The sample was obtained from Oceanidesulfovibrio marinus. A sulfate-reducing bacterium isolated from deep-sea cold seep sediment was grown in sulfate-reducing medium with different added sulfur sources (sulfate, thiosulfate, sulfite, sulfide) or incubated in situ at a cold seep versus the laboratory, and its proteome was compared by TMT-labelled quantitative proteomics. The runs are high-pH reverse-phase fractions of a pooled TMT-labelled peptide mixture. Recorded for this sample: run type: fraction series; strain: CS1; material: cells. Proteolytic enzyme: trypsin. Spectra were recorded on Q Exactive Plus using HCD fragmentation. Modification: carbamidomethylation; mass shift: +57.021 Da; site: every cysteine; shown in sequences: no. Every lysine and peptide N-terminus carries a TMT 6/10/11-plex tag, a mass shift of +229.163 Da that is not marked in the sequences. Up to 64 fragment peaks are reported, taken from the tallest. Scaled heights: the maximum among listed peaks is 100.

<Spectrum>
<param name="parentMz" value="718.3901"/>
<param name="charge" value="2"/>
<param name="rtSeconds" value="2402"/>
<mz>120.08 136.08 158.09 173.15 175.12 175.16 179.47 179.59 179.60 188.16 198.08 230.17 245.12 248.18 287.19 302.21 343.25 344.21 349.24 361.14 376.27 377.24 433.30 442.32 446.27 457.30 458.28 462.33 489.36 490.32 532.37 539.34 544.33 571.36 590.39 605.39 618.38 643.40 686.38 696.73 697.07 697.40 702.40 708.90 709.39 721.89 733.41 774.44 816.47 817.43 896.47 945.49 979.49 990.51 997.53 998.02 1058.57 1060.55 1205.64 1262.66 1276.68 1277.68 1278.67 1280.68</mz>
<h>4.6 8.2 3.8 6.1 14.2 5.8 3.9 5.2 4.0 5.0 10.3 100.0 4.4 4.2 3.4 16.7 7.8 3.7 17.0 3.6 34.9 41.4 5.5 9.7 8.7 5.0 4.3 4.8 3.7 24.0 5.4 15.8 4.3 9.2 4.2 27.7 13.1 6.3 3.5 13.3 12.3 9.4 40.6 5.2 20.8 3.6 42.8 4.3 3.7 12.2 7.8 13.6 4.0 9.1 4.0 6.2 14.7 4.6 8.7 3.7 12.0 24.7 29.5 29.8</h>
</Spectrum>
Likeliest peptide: GGLSVMSELASR 90%
Modifications: only the fixed ones
Source protein: Response regulator (DQK91_21020, A0A6P1ZC50)
Protein positions: 75-86
Organism: Oceanidesulfovibrio marinus
Observed mass: 1434.766 Da
Stretches of unproven order: S7-E8, L9-S11
Ions assigned: 158.09 (y1-NH3+), 175.12 (y1+), 230.17 (tag ion), 245.12 (y2-NH3+), 287.19 (b1+), 344.21 (b2+), 446.27 (y4+), 457.30 (b3+), 544.33 (b4+), 643.40 (b5+), 709.39 (parent-H2O++), 774.44 (b6+), 979.49 (y9+), 990.51 (b8+)